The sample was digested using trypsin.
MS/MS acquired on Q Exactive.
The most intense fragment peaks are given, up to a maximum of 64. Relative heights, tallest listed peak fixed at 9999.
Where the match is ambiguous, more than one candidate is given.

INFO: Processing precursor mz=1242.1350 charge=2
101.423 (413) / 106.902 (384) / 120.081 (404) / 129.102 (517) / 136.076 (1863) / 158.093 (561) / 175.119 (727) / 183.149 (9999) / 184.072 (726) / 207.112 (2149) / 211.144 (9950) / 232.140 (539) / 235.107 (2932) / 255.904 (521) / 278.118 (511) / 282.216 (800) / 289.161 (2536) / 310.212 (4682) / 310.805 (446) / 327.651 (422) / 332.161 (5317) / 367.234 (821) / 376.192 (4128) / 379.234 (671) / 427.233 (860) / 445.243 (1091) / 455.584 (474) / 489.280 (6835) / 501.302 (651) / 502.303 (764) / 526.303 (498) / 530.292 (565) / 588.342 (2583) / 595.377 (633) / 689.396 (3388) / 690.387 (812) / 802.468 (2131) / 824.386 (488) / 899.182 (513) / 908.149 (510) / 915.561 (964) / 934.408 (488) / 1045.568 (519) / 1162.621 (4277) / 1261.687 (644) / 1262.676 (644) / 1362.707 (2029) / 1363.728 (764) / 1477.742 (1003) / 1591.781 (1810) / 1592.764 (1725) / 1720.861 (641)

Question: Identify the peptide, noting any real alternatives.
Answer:
- SFPIVGYQNDTVSC[+57.0215]LLTVLSGGR: confident

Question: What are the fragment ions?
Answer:
120.081	F immonium
136.076	Y immonium
158.093	y1-17
175.119	y1
183.149	PI-28 internal
207.112	a2
211.144	PI internal
232.140	y2
235.107	b2
289.161	y3
310.212	PIV internal
332.161	b3
367.234	PIVG internal
376.192	y4
427.233	b4-18
445.243	b4
489.280	y5
526.303	b5-18
530.292	PIVGY internal
588.342	y6
689.396	y7
802.468	y8
915.561	y9
1162.621	y11
1261.687	y12
1477.742	y14
1591.781	y15